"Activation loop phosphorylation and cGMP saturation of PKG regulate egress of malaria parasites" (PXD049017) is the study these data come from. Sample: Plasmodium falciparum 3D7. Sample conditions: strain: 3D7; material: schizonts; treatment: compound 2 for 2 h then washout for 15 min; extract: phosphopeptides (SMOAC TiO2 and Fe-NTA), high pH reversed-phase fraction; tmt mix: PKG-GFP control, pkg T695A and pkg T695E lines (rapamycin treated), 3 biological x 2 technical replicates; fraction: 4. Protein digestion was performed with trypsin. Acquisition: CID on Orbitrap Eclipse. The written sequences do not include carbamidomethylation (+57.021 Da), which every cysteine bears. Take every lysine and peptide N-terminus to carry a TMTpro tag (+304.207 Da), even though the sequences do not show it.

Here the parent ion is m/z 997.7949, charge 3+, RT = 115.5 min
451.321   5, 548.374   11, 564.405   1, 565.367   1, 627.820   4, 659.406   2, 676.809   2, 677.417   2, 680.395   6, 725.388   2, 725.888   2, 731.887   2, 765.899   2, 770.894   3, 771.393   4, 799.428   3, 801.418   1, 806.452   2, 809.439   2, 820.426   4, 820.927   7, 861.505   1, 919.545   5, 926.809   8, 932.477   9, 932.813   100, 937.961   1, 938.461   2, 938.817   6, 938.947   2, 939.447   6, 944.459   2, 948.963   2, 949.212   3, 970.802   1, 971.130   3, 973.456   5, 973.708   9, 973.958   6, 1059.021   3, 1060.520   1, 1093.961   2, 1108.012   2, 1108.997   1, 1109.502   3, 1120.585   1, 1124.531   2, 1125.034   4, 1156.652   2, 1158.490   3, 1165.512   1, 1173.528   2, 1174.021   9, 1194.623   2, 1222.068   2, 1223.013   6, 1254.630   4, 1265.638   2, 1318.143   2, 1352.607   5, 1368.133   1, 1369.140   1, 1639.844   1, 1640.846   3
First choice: FLDEIS(ph)EANRS(ph)ACDLEEPK
Match probability: 99%
Mods: phosphorylation on S6 and phosphorylation on S11
Monoisotopic mass: 2990.3631 Da
Explained intensity: 14%
Organism: Plasmodium falciparum
Neutral mass: 2990.363 Da
Assigned peaks: 451.321 is y1, 548.374 is y2, 565.367 is b2, 659.406 is y3-H2O, 677.417 is y3, 680.395 is b3, 809.439 is b4, 919.545 is y5, 1108.997 is b16-H3PO4++, 1109.502 is b16-H3PO4++ isotope, 1120.585 is b7-H3PO4, 1173.528 is b17-H3PO4++, 1265.638 is y8